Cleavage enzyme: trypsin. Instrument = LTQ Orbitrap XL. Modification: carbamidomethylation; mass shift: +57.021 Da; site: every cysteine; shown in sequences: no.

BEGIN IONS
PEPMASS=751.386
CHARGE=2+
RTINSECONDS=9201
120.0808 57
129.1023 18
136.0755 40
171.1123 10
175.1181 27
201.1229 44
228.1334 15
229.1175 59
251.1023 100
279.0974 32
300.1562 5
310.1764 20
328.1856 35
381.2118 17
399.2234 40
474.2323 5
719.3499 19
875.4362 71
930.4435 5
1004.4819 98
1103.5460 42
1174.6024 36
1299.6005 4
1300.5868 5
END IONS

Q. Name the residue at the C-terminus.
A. R (arginine).

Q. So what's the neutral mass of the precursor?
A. In daltons, 1500.757, from (m/z − 1.00728) × 2.

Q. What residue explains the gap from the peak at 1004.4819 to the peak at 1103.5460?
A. With a residue mass of 99.0684, valine (V) matches the gap of 99.0641.

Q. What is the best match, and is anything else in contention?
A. EVVAVEGVQAMVDR (very strong)

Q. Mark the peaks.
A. [(171.1123, "internal VA"), (175.1181, "y1"), (201.1229, "a2"), (228.1334, "internal VQ"), (229.1175, "b2"), (300.1562, "internal AVE"), (310.1764, "b3-H2O"), (328.1856, "b3"), (381.2118, "b4-H2O"), (399.2234, "b4"), (719.3499, "y6"), (875.4362, "y8"), (1004.4819, "y9"), (1103.5460, "y10")]

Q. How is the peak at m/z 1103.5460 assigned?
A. The signal at m/z 1103.5460 is annotated y10: the last 10 residues (VEGVQAMVDR), charge 1+.

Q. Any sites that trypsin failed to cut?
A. Zero missed sites.

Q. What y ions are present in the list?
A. y1, y6, y8, y9 and y10.

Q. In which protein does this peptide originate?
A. 23S rRNA (uracil(1939)-C(5))-methyltransferase RlmD (rlmD, Q88MB9), residues 330 to 343.